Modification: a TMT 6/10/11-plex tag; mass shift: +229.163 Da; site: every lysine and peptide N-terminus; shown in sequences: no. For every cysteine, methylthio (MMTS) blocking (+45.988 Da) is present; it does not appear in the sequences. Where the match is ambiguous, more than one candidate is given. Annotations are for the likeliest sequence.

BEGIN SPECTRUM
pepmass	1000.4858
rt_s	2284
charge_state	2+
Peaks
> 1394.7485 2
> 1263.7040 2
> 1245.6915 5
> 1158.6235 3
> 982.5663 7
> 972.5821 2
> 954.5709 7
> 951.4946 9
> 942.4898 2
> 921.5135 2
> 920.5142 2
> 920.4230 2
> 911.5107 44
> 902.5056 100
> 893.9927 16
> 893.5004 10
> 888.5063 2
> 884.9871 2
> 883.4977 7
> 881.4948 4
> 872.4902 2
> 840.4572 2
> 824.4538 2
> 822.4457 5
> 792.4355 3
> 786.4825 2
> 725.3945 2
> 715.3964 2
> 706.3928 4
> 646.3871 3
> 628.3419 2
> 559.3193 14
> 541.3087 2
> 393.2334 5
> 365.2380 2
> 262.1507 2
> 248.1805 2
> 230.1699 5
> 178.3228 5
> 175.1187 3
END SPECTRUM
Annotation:
y1: 175.1187
y2: 262.1507
y5: 559.3193
y8: 920.4230
b1: 393.2334
b3: 646.3871
y5-H2O: 541.3087
y6-H3PO4: 628.3419
y7-H3PO4: 725.3945
y8-H3PO4: 822.4457
y9-H3PO4: 921.5135
b6-H3PO4: 883.4977
b7-H3PO4: 982.5663
a1: 365.2380
precursor-H3PO4(2+): 951.4946
tag ion: 230.1699
Sequence: YPRPAS[+79.9663]VPPS[+79.9663]PSLSR (prob. 0.90); else YPRPAS[+79.9663]VPPSPS[+79.9663]LSR (prob. 0.10)
Same sequence; the site is what is uncertain.
Calculated monoisotopic mass: 1998.9532 Da
Matched intensity: 24%
Cleavages seen: 6 of 14
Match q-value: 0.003
Protein match: Glycogen [starch] synthase, muscle (Gys1, Q9Z1E4)
Taxon: Mus musculus
Precursor neutral mass: 1998.957 Da
Order not fixed by the main ion series: P2-R3, P4-V7, P8-S10, P11-L13

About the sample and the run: This one is from Mus musculus. Conditions of this sample: strain: C57BL/6J; material: quadriceps muscle; extract: TiO2 phosphopeptide enrichment (acetyl-lysine flow-through); sex: male; mixed groups: young, aged, aged + Corylin, pooled reference. Enzyme used for proteolysis: trypsin. The experiment used Orbitrap Fusion Lumos as its mass spectrometer.